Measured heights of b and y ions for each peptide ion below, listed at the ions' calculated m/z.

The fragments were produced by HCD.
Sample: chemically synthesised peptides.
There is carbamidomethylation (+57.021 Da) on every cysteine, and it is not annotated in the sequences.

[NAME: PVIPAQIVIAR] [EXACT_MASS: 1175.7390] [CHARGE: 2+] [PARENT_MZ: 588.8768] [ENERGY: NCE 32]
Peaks
175.1190 / 9 "y1"
197.1284 / 100 "b2"
246.1561 / 1 "y2"
310.2125 / 19 "b3"
350.2292 / 1 "y6++"
359.2401 / 1 "y3"
407.2653 / 1 "b4"
434.2742 / 19 "y8++"
458.3085 / 3 "y4"
490.8162 / 12 "y9++"
699.4512 / 3 "y6"
770.4883 / 4 "y7"
867.5411 / 82 "y8"
980.6251 / 10 "y9"
1079.6935 / 2 "y10"

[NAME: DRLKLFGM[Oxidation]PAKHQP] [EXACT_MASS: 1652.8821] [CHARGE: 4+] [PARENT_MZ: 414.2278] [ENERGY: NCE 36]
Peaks
116.0706 / 100 "y1"
244.1292 / 3 "y2"
257.1608 / 3 "b4++"
272.1353 / 55 "b2"
290.6637 / 2 "y5++"
313.7029 / 19 "b5++"
339.1901 / 7 "y6++"
381.1881 / 6 "y3"
385.2194 / 19 "b3"
387.2371 / 5 "b6++"
415.7478 / 10 "b7++"
489.2655 / 3 "b8++"
509.2831 / 4 "y4"
513.3143 / 66 "b4"
580.3202 / 12 "y5"
626.3984 / 10 "b5"
677.3729 / 13 "y6"
773.4669 / 3 "b6"
830.4883 / 3 "b7"
977.5237 / 2 "b8"

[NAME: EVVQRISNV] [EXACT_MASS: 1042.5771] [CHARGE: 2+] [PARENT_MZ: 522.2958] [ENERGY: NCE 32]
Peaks
118.0863 / 7 "y1"
229.1183 / 25 "b2"
232.1292 / 10 "y2"
319.1612 / 4 "y3"
328.1867 / 1 "b3"
408.2403 / 3 "y7++"
432.2453 / 1 "y4"
588.3464 / 23 "y5"
612.3464 / 10 "b5"
716.4050 / 59 "y6"
725.4304 / 6 "b6"
812.4625 / 8 "b7"
815.4734 / 100 "y7"
914.5418 / 3 "y8"
926.5054 / 7 "b8"

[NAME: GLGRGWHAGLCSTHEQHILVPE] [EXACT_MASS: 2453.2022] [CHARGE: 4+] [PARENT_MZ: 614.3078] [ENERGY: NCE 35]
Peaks
148.0604 / 4 "y1"
171.1128 / 2 "b2"
245.1132 / 100 "y2"
314.1717 / 3 "b6++"
344.1816 / 3 "y3"
382.7012 / 13 "b7++"
384.2354 / 1 "b4"
418.2197 / 8 "b8++"
446.7305 / 13 "b9++"
503.2725 / 7 "b10++"
540.5880 / 5 "b15+++"
540.5997 / 5 "y14+++"
583.2742 / 18 "b16+++"
626.8038 / 1 "b12++"
627.3362 / 3 "b6"
628.9605 / 23 "b17+++"
666.6552 / 3 "b18+++"
677.3277 / 2 "b13++"
704.3499 / 1 "b19+++"
745.8571 / 5 "b14++"
764.3951 / 7 "b7"
810.3784 / 17 "b15++"
835.4322 / 3 "b8"
874.4077 / 40 "b16++"
892.4537 / 1 "b9"
942.9372 / 13 "b17++"
999.4792 / 1 "b18++"
1005.5377 / 2 "b10"
1353.6481 / 1 "b13"

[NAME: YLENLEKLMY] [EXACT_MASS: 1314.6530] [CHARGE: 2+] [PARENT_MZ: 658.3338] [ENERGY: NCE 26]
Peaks
182.0812 / 100 "y1"
277.1547 / 79 "b2"
313.1216 / 50 "y2"
398.7173 / 1 "y6++"
406.1973 / 17 "b3"
426.2057 / 3 "y3"
445.7346 / 6 "b7++"
455.7388 / 1 "y7++"
502.2766 / 21 "b8++"
520.2402 / 10 "b4"
554.3007 / 16 "y4"
567.7968 / 7 "b9++"
576.8021 / 3 "y9++"
633.3243 / 9 "b5"
683.3433 / 19 "y5"
762.3668 / 6 "b6"
796.4274 / 7 "y6"
890.4618 / 10 "b7"
910.4703 / 17 "y7"
1003.5459 / 41 "b8"
1039.5128 / 37 "y8"
1134.5863 / 26 "b9"
1152.5969 / 4 "y9"

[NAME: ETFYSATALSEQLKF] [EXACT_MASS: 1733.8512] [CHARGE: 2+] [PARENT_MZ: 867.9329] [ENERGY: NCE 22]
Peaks
166.0863 / 8 "y1"
231.0975 / 17 "b2"
294.1812 / 69 "y2"
378.1660 / 39 "b3"
407.2653 / 24 "y3"
535.3239 / 21 "y4"
541.2293 / 23 "b4"
628.2613 / 15 "b5"
664.3665 / 26 "y5"
679.3535 / 5 "y12++"
699.2985 / 16 "b6"
751.3985 / 83 "y6"
752.8878 / 26 "y13++"
785.3934 / 16 "b14++"
800.3461 / 15 "b7"
864.4825 / 63 "y7"
871.3832 / 19 "b8"
935.5197 / 58 "y8"
984.4673 / 25 "b9"
1036.5674 / 78 "y9"
1071.4993 / 7 "b10"
1107.6045 / 56 "y10"
1194.6365 / 100 "y11"
1200.5419 / 4 "b11"
1328.6005 / 9 "b12"
1357.6998 / 40 "y12"
1441.6846 / 26 "b13"
1504.7682 / 10 "y13"

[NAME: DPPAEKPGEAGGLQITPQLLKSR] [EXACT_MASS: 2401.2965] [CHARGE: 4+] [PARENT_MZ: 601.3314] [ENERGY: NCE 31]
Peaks
175.1190 / 2 "y1"
213.0870 / 33 "b2"
262.1510 / 5 "y2"
310.1397 / 7 "b3"
372.7400 / 1 "y6++"
381.1768 / 3 "b4"
390.2459 / 8 "y3"
421.2664 / 55 "y7++"
471.7902 / 19 "y8++"
503.3300 / 10 "y4"
510.2195 / 2 "b5"
528.3322 / 8 "y9++"
553.7593 / 2 "b12++"
589.0037 / 2 "y17+++"
592.3615 / 10 "y10++"
610.3013 / 4 "b13++"
616.4141 / 11 "y5"
631.7021 / 3 "y18+++"
674.3306 / 5 "b14++"
674.7162 / 2 "y19+++"
677.4142 / 2 "y12++"
698.3953 / 8 "y20+++"
705.9250 / 5 "y13++"
730.7462 / 53 "y21+++"
741.4435 / 4 "y14++"
744.4727 / 7 "y6"
781.3965 / 2 "b16++"
834.4756 / 2 "y16++"
841.5254 / 100 "y7"
883.0020 / 41 "y17++"
942.5731 / 31 "y8"
947.0494 / 4 "y18++"
1011.5707 / 2 "y19++"
1055.6571 / 14 "y9"
1106.5112 / 1 "b12"
1183.7157 / 6 "y10"
1219.5953 / 2 "b13"

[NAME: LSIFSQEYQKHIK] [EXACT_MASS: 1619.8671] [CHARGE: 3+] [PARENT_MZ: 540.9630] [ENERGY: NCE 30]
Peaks
147.1128 / 29 "y1"
201.1234 / 46 "b2"
260.1969 / 11 "y2"
397.2558 / 5 "y3"
473.2613 / 3 "y7++"
537.2905 / 9 "y8++"
580.8066 / 52 "y9++"
654.3408 / 100 "y10++"
681.3461 / 5 "b11++"
710.8828 / 59 "y11++"
754.3988 / 90 "y12++"
816.4727 / 7 "y6"
945.5153 / 5 "y7"
1160.6058 / 6 "y9"